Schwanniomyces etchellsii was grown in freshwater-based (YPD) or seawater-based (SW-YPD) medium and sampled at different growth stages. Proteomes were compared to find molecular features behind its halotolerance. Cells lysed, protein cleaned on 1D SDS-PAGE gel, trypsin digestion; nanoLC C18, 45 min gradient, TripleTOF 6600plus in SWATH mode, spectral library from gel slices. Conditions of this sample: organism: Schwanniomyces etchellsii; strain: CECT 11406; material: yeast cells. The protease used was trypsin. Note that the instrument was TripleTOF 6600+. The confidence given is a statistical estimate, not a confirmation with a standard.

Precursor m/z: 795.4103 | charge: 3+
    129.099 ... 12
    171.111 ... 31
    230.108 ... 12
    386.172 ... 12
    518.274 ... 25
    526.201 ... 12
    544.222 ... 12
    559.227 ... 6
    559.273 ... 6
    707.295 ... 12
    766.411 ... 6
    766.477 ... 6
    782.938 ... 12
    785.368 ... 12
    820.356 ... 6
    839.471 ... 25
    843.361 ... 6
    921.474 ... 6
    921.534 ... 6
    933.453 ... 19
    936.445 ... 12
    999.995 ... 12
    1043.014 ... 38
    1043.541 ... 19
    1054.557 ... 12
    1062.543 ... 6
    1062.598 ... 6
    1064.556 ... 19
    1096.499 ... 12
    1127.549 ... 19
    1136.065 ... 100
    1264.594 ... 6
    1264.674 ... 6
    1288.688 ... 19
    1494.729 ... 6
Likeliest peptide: IGEDEYLLYTDKEILAKIEE [99%]
Calculated monoisotopic mass: 2383.2046 Da; Error: +1.9 ppm; Intensity explained: 58%; Backbone bonds with an ion: 10 of 19; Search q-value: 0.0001
Marked peaks: 171.11 (b2); 518.27 (y4); 544.22 (b5); 707.30 (b6); 782.94 (y13^2); 785.37 (b13^2); 839.47 (y14^2); 933.45 (b8); 1054.56 (b18^2); 1096.50 (b9); 1127.55 (y19-17^2); 1136.07 (y19^2); 1288.69 (y11)